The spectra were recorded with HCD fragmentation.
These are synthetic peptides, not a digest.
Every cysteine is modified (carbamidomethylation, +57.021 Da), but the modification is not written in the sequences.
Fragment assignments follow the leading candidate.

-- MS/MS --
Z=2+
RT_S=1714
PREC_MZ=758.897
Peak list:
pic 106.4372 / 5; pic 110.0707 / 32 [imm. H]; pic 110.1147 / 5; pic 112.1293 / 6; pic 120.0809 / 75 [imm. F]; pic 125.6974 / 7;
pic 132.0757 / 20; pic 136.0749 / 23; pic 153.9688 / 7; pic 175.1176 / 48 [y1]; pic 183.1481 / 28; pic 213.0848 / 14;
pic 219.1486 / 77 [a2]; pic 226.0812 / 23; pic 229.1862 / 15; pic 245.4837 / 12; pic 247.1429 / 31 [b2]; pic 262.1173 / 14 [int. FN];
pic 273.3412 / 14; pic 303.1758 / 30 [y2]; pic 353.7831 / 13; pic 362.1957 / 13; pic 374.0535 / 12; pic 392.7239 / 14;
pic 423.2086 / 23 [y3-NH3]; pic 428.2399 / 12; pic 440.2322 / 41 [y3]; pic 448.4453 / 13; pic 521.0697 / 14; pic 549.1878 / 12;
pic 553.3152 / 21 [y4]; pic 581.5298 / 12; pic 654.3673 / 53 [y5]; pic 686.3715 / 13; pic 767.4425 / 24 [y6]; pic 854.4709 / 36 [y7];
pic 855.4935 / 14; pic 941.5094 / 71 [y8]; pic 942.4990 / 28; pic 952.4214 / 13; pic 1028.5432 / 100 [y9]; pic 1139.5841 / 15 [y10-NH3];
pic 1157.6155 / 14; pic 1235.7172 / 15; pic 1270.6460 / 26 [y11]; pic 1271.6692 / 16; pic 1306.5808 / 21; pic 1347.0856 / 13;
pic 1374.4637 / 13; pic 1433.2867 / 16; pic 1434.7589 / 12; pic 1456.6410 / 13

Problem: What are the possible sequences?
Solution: VFNQSSSLTLHQR
Posterior probability: 0.99

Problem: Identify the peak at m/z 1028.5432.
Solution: The m/z 1028.5432 peak is y9, meaning the last 9 residues (SSSLTLHQR), charge 1+.

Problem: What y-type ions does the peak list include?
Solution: y1, y2, y3, y4, y5, y6, y7, y8, y9 and y11.

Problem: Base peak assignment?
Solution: At m/z 1028.5432 the ion is y9, which denotes the last 9 residues (SSSLTLHQR), charge 1+.